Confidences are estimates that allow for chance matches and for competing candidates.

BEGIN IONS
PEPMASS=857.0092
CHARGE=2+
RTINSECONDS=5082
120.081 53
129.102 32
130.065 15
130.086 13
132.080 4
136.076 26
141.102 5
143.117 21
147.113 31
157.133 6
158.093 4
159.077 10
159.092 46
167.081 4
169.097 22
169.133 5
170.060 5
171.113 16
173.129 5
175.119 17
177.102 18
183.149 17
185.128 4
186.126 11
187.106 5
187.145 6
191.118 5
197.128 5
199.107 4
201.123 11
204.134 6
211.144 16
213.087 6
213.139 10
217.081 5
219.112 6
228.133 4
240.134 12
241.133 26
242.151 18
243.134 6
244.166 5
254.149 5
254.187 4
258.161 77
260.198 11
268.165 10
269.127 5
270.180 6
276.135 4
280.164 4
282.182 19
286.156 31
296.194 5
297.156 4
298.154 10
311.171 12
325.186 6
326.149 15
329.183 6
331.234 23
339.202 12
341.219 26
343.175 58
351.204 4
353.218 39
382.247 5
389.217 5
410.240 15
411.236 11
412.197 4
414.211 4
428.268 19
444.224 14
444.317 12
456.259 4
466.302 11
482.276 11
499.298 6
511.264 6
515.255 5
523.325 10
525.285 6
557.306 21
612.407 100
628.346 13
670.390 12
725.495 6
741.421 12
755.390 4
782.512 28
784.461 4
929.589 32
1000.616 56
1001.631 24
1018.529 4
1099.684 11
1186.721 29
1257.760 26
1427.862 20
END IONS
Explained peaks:
147.11 y1 +K
260.20 y2 +I
331.23 y3 +A
444.32 y4 +I
612.41 y6 +PA
725.50 y7 +L
782.51 y8 +G
929.59 y9 +F
1000.62 y10 +A
1099.68 y11 +V
1186.72 y12 +S
1257.76 y13 +A
1427.86 y15 +GL
286.16 b2 +WV
343.18 b3 +G
456.26 b4 +L
129.10 y1-H2O
130.09 y1-NH3
258.16 a2
428.27 a4
141.10 PA-CO internal
143.12 GL-CO internal
157.13 LA-CO internal
159.08 AS internal
169.10 PA internal
171.11 GL internal
183.15 LP-CO internal
185.13 LA internal
187.11 SV internal
191.12 AF-CO internal
211.14 LP internal
219.11 AF internal
242.15 GLA internal
268.17 GLP internal
270.18 VGL internal
276.14 AFG internal
282.18 LPA internal
329.18 GLAS internal
339.20 GLPA internal
341.22 VGLA internal
353.22 PAIA internal
389.22 AFGL internal
466.30 PAIAI internal
120.08 imm. F
159.09 imm. W
Hits:
  WVGLASVAFGLPAIAIK - 99%
Chemical formula: C84H133N19O19
Mass error: +0.8 ppm
Neutral mass: 1712.004 Da

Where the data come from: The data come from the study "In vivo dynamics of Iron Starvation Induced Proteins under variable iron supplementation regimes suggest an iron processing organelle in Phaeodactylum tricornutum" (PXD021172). Taxonomy: Phaeodactylum tricornutum. The study follows the in vivo localisation of fluorescently tagged iron starvation induced proteins in the diatom Phaeodactylum tricornutum under different iron sources and iron status. A global proteomic analysis compared iron-deficient cells with iron-deficient cells exposed to the siderophore-analogue gallium-desferrichrome (Ga(III)-DFCH) to identify cellular responses to siderophores. Sample conditions: material: cells. Proteins were subjected to digestion with trypsin. Instrument | Q Exactive Plus.